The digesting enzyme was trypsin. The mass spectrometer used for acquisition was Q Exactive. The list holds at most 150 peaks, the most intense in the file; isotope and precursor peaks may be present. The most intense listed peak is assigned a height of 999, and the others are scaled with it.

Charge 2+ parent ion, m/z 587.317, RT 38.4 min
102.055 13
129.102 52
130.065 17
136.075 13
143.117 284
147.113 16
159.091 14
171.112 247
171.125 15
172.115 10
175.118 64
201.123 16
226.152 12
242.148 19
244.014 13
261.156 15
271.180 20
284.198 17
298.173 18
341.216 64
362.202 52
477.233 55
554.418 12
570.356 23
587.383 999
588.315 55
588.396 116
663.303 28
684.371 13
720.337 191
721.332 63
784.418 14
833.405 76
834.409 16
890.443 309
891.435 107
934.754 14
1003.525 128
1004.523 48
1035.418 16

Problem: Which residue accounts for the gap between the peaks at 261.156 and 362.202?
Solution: Measured gap 101.046 versus residue mass 101.048: a match to threonine (T).

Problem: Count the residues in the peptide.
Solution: Its length is 11 residues.

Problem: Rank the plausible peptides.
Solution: AVIGLGWDTNK
Reliability: very high
Not ruled out: none in contention

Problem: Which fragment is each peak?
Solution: y1-H2O 129.102; a2 143.117; y1 147.113; imm(W) 159.091; b2 171.112; b2 iso1 172.115; y2 261.156; b3 284.198; b4 341.216; y3 362.202; y4 477.233; y5 663.303; y6 720.337; y7 833.405; y7 iso1 834.409; y8 890.443; y9 1003.525; y9 iso1 1004.523

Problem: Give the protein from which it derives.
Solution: Uncharacterized protein YceE (yceE, O34384), residues 23 to 33.

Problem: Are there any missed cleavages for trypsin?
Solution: There are none.